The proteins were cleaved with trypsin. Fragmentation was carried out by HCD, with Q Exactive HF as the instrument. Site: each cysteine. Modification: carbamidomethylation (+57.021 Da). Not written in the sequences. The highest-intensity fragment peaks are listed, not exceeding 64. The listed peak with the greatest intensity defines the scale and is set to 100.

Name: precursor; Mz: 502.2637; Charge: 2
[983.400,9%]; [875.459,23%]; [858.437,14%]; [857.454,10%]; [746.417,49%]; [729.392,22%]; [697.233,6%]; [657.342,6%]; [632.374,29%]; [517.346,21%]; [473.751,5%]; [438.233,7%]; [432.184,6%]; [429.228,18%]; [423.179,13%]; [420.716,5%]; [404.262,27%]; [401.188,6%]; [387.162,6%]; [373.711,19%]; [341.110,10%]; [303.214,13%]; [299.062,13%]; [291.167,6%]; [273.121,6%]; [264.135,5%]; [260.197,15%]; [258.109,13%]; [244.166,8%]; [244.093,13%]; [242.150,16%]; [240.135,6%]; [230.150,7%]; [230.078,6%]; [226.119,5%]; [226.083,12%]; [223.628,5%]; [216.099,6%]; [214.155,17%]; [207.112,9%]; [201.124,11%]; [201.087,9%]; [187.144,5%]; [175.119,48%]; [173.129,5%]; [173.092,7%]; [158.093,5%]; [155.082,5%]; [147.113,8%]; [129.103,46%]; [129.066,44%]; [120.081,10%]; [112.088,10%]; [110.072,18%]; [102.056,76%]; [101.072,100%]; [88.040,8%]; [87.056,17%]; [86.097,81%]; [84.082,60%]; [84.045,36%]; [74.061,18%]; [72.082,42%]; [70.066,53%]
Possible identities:
* GAENDLTKR - secure
Intensity explained: 69% | Bond coverage: 8 of 8 | Observed mass: 1002.513 Da | Stretches of unproven order: none
Peak assignments:
74.061: imm. T
84.045: imm. E-H2O
84.082: imm. K-NH3
86.097: imm. L/I
87.056: imm. N
88.040: imm. D
101.072: a2
102.056: imm. E
112.088: imm. R-NH3
129.066: b2
158.093: y1-NH3
173.092: AE-CO internal
175.119: y1
201.087: AE internal
216.099: EN-CO internal
226.083: EN-H2O internal
230.078: ND internal
230.150: TK internal
244.093: EN internal
258.109: b3
303.214: y2
373.711: y6^2
404.262: y3
429.228: y7-H2O^2
438.233: y7^2
473.751: y8^2
517.346: y4
632.374: y5
729.392: y6-NH3
746.417: y6
857.454: y7-H2O
858.437: y7-NH3
875.459: y7